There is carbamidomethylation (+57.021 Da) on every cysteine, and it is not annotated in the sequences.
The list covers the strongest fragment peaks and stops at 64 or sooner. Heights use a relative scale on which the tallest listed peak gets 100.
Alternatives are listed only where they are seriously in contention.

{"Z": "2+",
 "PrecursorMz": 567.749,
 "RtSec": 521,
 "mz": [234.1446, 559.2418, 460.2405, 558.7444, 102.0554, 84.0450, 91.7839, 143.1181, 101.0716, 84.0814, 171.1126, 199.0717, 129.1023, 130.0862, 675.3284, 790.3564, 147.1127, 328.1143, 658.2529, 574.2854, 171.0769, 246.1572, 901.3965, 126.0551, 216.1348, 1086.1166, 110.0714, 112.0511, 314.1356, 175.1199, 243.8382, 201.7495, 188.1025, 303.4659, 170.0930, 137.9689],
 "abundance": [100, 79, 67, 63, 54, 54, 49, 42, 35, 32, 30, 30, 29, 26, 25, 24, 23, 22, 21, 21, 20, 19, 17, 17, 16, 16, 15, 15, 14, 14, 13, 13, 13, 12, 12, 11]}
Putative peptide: QSEDTNPESK
Estimated confidence: firm, 99%
PTMs: none; Molecular formula: C44H71N13O22; Theoretical neutral mass: 1133.4837 Da; Explained intensity: 70%; From protein: Luc7-like protein 3 (Luc7l3, Q5SUF2); Residues: 399-408; Neutral mass: 1133.483 Da; Order not shown by the fragments: Q1-E3, P7-E8
Fragment matches: {"84.0450": "imm E-H2O", "84.0814": "imm K-NH3", "101.0716": "a1", "102.0554": "imm E", "129.1023": "y1-H2O", "130.0862": "y1-NH3", "147.1127": "y1", "188.1025": "a2", "199.0717": "b2-NH3", "216.1348": "y2-H2O", "234.1446": "y2", "314.1356": "internal PES", "328.1143": "b3-NH3", "460.2405": "y4", "558.7444": "prec-H2O²⁺", "559.2418": "prec-H2O²⁺ M+1", "574.2854": "y5", "675.3284": "y6", "790.3564": "y7", "901.3965": "y8-H2O"}

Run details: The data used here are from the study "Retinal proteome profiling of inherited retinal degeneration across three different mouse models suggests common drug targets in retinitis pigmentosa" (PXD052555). Species of origin: Mus musculus. Conditions of this sample: material: retina; genotype: wild type; health: healthy; time: postnatal day 38; setting: dark rearing to postnatal day 28, then cyclic light rearing for 9 days; sex: female. Proteolysis was carried out with trypsin. Acquired on Q Exactive with HCD.